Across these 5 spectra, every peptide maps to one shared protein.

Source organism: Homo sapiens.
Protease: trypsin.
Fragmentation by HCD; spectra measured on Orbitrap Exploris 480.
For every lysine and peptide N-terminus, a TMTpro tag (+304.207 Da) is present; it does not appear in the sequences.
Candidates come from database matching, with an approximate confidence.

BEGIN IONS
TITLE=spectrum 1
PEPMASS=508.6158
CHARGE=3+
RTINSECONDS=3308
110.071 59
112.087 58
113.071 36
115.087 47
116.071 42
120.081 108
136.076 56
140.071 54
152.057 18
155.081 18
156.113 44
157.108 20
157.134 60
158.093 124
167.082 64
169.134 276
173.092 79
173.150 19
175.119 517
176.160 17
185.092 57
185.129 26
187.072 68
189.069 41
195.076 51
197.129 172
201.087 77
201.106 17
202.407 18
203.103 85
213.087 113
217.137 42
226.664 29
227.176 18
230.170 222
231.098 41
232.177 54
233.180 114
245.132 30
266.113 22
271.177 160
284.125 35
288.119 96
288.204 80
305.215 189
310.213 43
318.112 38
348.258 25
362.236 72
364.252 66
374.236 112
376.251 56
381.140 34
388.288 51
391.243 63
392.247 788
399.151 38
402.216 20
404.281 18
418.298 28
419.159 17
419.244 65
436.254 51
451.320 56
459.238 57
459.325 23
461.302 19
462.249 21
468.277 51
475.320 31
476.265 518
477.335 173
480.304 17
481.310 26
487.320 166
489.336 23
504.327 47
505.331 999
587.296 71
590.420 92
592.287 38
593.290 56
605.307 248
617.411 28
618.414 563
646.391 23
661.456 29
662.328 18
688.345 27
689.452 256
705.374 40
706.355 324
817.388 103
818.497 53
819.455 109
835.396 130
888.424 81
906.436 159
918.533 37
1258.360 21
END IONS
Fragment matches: 175.119 y1 +R | 288.204 y2 +L | 419.244 y3 +M | 476.265 y4 +G | 605.307 y5 +E | 706.355 y6 +T | 835.396 y7 +E | 906.436 y8 +A | 392.247 b1 +S | 505.331 b2 +I | 618.414 b3 +L | 689.452 b4 +A | 818.497 b5 +E | 157.108 y1-H2O | 158.093 y1-NH3 | 271.177 y2-NH3 | 402.216 y3-NH3 | 459.238 y4-NH3 | 587.296 y5-H2O | 688.345 y6-H2O | 817.388 y7-H2O | 888.424 y8-H2O | 487.320 b2-H2O | 364.252 a1 | 477.335 a2 | 590.420 a3 | 661.456 a4 | 157.134 internal-LA-CO | 173.092 internal-AE-CO | 185.129 internal-LA | 187.072 internal-EG | 189.069 internal-GM | 201.087 internal-AE | 203.103 internal-ET-CO | 213.087 internal-ET-H2O | 217.137 internal-ML-CO | 227.176 internal-IL | 231.098 internal-ET | 245.132 internal-ML | 288.119 internal-TEG | 318.112 internal-EGM | 419.159 internal-TEGM | 112.087 immonium R-NH3 | 305.215 tag ion
Peptide call: SILAETEGMLR
Confidence: very strong, 99%

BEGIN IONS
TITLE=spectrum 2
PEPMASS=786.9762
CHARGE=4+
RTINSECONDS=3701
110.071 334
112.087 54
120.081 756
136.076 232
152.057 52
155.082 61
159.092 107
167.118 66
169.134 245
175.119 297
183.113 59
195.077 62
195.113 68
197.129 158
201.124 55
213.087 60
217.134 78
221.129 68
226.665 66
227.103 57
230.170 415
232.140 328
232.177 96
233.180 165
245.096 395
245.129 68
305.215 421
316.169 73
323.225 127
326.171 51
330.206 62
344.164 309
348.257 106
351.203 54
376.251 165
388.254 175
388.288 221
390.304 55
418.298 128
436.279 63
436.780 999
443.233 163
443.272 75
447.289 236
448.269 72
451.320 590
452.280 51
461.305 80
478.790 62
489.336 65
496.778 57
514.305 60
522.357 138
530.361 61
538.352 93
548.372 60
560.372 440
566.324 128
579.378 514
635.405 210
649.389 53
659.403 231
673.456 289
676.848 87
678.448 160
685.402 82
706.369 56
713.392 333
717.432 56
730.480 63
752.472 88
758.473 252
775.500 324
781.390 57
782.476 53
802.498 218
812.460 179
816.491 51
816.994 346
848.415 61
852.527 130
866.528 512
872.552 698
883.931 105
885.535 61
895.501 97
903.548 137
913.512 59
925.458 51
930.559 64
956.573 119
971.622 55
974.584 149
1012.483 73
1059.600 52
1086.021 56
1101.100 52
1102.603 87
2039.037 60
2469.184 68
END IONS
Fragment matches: 451.320 y1 +K | 522.357 y2 +A | 579.378 y3 +G | 678.448 y4 +V | 775.500 y5 +P | 388.254 y5 2+ | 872.552 y6 +P | 436.780 y6 2+ | 971.622 y7 +V | 376.251 b1 +A | 447.289 b2 +A | 560.372 b3 +I | 673.456 b4 +L | 802.498 b5 +E | 903.548 b6 +T | 974.584 b7 +A | 752.472 b9 2+ +PK | 816.994 b10 2+ +E | 866.528 b11 2+ +V | 758.473 y5-NH3 | 885.535 b6-H2O | 956.573 b7-H2O | 348.257 a1 | 782.476 parent-H2O 4+ | 167.118 internal-PP-CO | 169.134 internal-VP-CO | 195.113 internal-PP | 197.129 internal-VP | 245.096 internal-PM(ox) | 326.171 internal-EVP | 344.164 internal-VPM(ox) | 351.203 internal-PPVG | 443.233 internal-VPM(ox)V | 530.361 internal-PK | 659.403 internal-PKE | 305.215 tag ion
Peptide call: AAILETAPKEVPM(ox)VVVPPVGAK
Confidence: very strong, 99%

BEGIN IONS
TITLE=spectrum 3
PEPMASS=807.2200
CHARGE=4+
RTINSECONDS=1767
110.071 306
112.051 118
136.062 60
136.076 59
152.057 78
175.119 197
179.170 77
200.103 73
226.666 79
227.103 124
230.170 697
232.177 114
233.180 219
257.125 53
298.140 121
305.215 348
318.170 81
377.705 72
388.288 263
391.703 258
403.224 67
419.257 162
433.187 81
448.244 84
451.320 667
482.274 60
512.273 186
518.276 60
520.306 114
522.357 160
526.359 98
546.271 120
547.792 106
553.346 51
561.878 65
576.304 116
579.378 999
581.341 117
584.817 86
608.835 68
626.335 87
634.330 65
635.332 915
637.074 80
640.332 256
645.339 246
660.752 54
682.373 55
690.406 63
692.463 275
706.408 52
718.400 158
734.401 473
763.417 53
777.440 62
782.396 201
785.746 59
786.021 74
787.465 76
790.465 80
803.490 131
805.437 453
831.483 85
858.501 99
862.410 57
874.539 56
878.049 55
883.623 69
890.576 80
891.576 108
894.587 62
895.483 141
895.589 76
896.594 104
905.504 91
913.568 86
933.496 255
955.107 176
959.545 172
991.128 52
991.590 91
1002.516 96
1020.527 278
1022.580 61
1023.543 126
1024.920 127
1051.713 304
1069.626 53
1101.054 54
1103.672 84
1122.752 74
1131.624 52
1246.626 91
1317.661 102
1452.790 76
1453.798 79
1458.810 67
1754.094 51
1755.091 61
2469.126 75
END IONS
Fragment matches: 451.320 y1 +K | 883.623 y2 +K | 1051.713 y4 +PA | 526.359 y4 2+ | 1122.752 y5 +A | 561.878 y5 2+ | 955.107 y9 2+ | 637.074 y9 3+ | 660.752 y10 3+ +A | 1103.672 y12 2+ +PE | 419.257 b1 +N | 520.306 b2 +T | 635.332 b3 +D | 734.401 b4 +V | 805.437 b5 +A | 933.496 b6 +Q | 1020.527 b7 +S | 1246.626 b9 +PE | 1317.661 b10 +A | 1002.516 b7-H2O | 706.408 a4 | 777.440 a5 | 905.504 a6 | 298.140 internal-PEA | 787.465 internal-PKQE | 858.501 internal-PKQEA | 305.215 tag ion
Peptide call: NTDVAQSPEAPKQEAPAKK
Confidence: very strong, 99%

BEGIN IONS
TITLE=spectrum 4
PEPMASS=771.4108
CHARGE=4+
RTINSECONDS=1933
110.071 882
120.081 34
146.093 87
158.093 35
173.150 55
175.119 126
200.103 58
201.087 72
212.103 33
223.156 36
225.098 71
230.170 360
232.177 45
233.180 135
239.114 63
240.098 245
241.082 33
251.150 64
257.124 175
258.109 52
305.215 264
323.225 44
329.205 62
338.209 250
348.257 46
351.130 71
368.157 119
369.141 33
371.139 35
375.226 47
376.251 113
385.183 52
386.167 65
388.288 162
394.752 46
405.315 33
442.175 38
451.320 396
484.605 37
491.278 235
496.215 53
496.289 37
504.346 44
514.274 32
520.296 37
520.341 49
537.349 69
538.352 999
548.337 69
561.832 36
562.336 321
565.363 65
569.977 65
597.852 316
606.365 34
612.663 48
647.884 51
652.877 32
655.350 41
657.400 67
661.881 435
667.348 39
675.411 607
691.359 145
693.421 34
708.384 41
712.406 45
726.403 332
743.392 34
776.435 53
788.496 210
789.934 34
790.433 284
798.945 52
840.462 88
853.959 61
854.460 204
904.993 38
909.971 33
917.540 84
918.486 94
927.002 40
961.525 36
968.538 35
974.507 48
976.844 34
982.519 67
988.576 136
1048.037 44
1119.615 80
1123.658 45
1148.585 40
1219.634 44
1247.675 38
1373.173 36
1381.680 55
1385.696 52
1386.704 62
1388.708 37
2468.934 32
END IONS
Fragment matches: 451.320 y1 +K | 538.352 y2 +S | 675.411 y3 +H | 338.209 y3 2+ | 788.496 y4 +L | 394.752 y4 2+ | 917.540 y5 +E | 988.576 y6 +A | 1119.615 y7 +M | 1247.675 y8 +Q | 376.251 b1 +A | 491.278 b2 +D | 691.359 b4 +AE | 1123.658 b5 +K | 562.336 b5 2+ | 597.852 b6 2+ +A | 661.881 b7 2+ +Q | 726.403 b8 2+ +E | 790.433 b9 2+ +Q | 854.460 b10 2+ +Q | 918.486 b11 2+ +Q | 982.519 b12 2+ +Q | 1048.037 b13 2+ +M | 520.341 y2-H2O | 657.400 y3-H2O | 329.205 y3-H2O 2+ | 743.392 y10-H2O 2+ | 652.877 b7-H2O 2+ | 909.971 b11-NH3 2+ | 348.257 a1 | 200.103 internal-AQ | 201.087 internal-AE | 223.156 internal-LH-CO | 225.098 internal-HS | 240.098 internal-QE-H2O | 251.150 internal-LH | 257.124 internal-QQ | 258.109 internal-QE | 368.157 internal-QEQ-H2O | 385.183 internal-QQQ | 386.167 internal-QEQ | 504.346 internal-KA | 110.071 immonium H | 305.215 tag ion
Peptide call: ADAEKAQEQQQQMAELHSK
Confidence: very strong, 99%

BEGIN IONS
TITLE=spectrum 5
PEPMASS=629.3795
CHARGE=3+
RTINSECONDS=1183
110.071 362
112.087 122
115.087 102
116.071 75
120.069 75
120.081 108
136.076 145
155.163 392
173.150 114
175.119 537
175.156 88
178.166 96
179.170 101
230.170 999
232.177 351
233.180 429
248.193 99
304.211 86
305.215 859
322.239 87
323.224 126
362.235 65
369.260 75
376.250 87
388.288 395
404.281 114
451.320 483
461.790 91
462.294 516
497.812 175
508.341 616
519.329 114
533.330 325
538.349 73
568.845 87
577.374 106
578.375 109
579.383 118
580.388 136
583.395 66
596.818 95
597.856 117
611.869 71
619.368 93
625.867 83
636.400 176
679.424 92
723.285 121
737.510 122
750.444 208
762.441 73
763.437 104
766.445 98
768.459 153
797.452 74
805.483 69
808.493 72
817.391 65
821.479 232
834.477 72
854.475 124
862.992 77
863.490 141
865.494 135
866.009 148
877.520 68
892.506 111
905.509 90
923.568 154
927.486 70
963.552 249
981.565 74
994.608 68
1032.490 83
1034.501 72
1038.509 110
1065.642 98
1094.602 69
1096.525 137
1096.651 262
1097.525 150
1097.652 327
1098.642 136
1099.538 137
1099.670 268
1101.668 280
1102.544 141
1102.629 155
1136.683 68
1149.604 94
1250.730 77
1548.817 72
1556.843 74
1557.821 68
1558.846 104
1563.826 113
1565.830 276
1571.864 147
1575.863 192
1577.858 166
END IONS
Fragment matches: 451.320 y1 +K | 508.341 y2 +G | 636.400 y3 +Q | 750.444 y4 +N | 821.479 y5 +A | 892.506 y6 +A | 963.552 y7 +A | 1149.604 y9 +AD | 737.510 b1 +K | 369.260 b1 2+ | 923.568 b3 +AD | 462.294 b3 2+ | 994.608 b4 +A | 497.812 b4 2+ | 1065.642 b5 +A | 533.330 b5 2+ | 1136.683 b6 +A | 568.845 b6 2+ | 1250.730 b7 +N | 625.867 b7 2+ | 619.368 y3-NH3 | 305.215 tag ion
Peptide call: KADAAANQGK
Confidence: very strong, 99%

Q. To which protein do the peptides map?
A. Ribosome-binding protein 1 (RRBP1, Q9P2E9).

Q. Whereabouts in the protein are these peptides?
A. AAILETAPKEVPMVVVPPVGAK (167-188), KADAAANQGK (589-598), NTDVAQSPEAPKQEAPAKK (609-627), ADAEKAQEQQQQMAELHSK (903-921), SILAETEGMLR (1133-1143).

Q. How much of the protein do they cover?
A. The peptides cover 81 of the 1410 residues, i.e. 6%.